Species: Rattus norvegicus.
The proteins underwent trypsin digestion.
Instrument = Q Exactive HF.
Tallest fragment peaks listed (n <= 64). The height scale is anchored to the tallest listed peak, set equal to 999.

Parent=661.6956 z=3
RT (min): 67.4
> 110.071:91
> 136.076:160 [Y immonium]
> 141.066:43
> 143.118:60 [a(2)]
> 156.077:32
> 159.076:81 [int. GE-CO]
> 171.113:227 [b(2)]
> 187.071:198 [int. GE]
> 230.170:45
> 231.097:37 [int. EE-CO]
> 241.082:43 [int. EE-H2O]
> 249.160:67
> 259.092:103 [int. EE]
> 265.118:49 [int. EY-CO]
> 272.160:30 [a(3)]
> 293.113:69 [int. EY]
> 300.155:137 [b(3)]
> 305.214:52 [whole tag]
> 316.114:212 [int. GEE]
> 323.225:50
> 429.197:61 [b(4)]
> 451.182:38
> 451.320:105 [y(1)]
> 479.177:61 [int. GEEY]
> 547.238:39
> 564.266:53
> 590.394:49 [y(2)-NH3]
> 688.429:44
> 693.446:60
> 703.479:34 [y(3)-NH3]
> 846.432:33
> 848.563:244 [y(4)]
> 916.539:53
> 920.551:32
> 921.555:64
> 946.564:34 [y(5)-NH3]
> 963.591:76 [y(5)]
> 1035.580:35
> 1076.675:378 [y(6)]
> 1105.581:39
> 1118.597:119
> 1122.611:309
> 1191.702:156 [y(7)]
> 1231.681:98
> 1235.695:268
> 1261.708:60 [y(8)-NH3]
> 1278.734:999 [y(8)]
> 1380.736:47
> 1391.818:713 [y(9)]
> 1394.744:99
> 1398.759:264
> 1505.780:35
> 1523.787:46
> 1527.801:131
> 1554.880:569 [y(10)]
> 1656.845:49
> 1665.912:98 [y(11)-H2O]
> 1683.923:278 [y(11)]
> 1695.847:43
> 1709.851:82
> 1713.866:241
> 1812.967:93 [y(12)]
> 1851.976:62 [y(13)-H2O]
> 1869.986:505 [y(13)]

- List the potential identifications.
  {"IGEEYISDLDQLRK(tmtpro)": "almost certain, 99%"}

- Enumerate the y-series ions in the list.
  y1, y4, y5, y6, y7, y8, y9, y10, y11, y12 and y13.

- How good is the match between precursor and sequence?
  A theoretical m/z of 661.6954 puts the error at +0.2 ppm.

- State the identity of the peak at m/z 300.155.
  The ion observed at m/z 300.155 is b(3). It represents the first 3 residues (IGE), charge 1+.